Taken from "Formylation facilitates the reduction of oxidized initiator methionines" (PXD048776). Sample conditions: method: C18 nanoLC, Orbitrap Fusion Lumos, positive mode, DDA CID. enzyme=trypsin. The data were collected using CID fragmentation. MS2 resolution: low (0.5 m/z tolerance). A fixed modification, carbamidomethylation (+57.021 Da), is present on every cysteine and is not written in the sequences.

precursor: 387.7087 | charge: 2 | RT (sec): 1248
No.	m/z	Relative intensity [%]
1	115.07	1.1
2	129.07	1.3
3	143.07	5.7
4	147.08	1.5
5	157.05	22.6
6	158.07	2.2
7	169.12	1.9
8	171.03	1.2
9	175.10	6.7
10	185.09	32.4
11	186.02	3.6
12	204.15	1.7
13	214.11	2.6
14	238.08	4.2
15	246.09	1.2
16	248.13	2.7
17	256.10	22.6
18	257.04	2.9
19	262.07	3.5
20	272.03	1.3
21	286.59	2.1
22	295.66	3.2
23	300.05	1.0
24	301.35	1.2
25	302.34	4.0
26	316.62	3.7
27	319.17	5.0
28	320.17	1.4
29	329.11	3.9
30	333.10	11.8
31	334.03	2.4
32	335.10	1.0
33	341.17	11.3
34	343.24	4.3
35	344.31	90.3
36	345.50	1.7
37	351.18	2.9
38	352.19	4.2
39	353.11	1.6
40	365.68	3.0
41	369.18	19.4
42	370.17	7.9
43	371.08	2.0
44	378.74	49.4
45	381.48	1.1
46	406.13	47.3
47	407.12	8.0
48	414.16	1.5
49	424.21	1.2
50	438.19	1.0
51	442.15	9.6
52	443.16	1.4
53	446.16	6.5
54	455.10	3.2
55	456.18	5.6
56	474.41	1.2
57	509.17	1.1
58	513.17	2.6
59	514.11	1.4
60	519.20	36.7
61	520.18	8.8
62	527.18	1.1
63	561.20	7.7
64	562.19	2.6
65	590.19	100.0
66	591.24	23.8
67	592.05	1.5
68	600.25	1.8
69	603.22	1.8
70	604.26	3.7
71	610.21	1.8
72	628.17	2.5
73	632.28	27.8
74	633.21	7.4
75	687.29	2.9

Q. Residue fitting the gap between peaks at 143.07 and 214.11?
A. Delta = 71.04; match: alanine (A) (residue mass 71.04).

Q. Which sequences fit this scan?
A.
- AAADIASR | 0.99

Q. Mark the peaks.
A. y_1 (175.10) | y_2 (262.07) | y_3 (333.10) | y_4 (446.16) | y_5 (561.20) | y_6 (632.28) | y_6 2+ (316.62) | b_2 (143.07) | b_3 (214.11) | b_4 (329.11) | b_5 (442.15) | b_6 (513.17) | y_1-H2O (157.05) | p-H2O 2+ (378.74) | b_5 iso1 (443.16) | y_5 iso1 (562.19) | y_6 iso1 (633.21)

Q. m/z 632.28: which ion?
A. The identity of the m/z 632.28 peak is y_6: the last 6 residues (ADIASR), charge 1+.